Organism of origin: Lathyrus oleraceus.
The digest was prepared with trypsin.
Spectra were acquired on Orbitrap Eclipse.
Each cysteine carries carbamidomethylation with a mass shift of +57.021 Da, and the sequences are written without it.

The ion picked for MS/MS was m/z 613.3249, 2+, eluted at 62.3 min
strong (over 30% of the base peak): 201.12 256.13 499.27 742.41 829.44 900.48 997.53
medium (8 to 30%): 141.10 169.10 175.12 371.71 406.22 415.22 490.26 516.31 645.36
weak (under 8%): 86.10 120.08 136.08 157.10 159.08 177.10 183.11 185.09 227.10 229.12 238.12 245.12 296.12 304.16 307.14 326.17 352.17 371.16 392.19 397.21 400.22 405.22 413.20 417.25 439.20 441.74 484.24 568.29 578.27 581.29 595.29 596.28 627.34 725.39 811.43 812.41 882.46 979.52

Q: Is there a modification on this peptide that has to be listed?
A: No, none.

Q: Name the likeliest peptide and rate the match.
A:
- DLPASPEVLER	99%

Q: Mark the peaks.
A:
742.41 → y6
499.27 → y9++
829.44 → y7
997.53 → y9
900.48 → y8
201.12 → a2
256.13 → internal PAS
169.10 → internal PA
141.10 → internal PA-CO
490.26 → y9-H2O++
406.22 → y7-H2O++
371.71 → y6++
415.22 → y7++
175.12 → y1
516.31 → y4
645.36 → y5
417.25 → y3
326.17 → b3
229.12 → b2
238.12 → internal PAS-H2O
811.43 → y7-H2O
397.21 → b4
304.16 → y2
882.46 → y8-H2O
441.74 → y8-H2O++
725.39 → y6-NH3
484.24 → b5
159.08 → internal AS
812.41 → y7-NH3
413.20 → internal SPEV
227.10 → internal PE
400.22 → y3-NH3
581.29 → b6
157.10 → internal SP-CO
185.09 → internal SP
86.10 → Imm-L/I
979.52 → y9-H2O

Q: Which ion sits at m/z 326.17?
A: Peak m/z 326.17 -> b3: the first 3 residues (DLP), charge 1+.

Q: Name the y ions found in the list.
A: y1, y2, y3, y4, y5, y6, y7, y8 and y9.